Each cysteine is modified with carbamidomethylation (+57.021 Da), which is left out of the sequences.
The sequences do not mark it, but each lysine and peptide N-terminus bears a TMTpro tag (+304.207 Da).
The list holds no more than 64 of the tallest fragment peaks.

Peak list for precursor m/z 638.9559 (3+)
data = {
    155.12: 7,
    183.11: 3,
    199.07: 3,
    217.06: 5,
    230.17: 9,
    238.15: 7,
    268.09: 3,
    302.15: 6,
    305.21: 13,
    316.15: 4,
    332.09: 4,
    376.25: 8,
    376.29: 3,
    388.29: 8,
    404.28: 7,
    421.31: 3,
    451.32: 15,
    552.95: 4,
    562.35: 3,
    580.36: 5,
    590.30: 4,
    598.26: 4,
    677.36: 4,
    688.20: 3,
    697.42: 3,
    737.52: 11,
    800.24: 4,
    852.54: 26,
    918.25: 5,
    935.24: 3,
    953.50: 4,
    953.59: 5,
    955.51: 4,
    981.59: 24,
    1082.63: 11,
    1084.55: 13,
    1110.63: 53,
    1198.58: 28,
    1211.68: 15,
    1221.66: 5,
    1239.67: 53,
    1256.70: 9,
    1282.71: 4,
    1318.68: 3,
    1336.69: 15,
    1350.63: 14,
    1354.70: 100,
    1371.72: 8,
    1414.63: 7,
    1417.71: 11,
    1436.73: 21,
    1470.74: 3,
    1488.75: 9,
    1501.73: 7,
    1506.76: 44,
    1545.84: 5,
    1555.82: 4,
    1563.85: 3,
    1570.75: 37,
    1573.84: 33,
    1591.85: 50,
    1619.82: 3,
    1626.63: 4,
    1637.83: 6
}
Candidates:
  KDEEEDM[+15.9949]S[+79.9663]LD, 99%
Mods: oxidation on M7 and phosphorylation on S8
Chemical formula: C63[13C]14H126N13[15N]4O34PS
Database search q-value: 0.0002
Observed mass: 1913.846 Da
Order not fixed by the main ion series: S8-D10
Ion assignments: {"1354.70": "b6", "1110.63": "b4", "1239.67": "b5", "1570.75": "b8-H3PO4", "852.54": "b2", "981.59": "b3", "1211.68": "a5", "1336.69": "b6-H2O", "305.21": "whole tag", "737.52": "b1", "1082.63": "a4", "1501.73": "b7", "1221.66": "b5-H2O", "953.59": "a3", "316.15": "y3-H3PO4"}

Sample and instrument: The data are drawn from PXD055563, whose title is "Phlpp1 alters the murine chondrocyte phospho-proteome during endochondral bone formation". Species sampled: Mus musculus. Recorded for this sample: material: chondrocytes; extract: phosphopeptide enriched (Fe-NTA); fraction: 10. Protease used: trypsin. MS instrument: Orbitrap Fusion Lumos.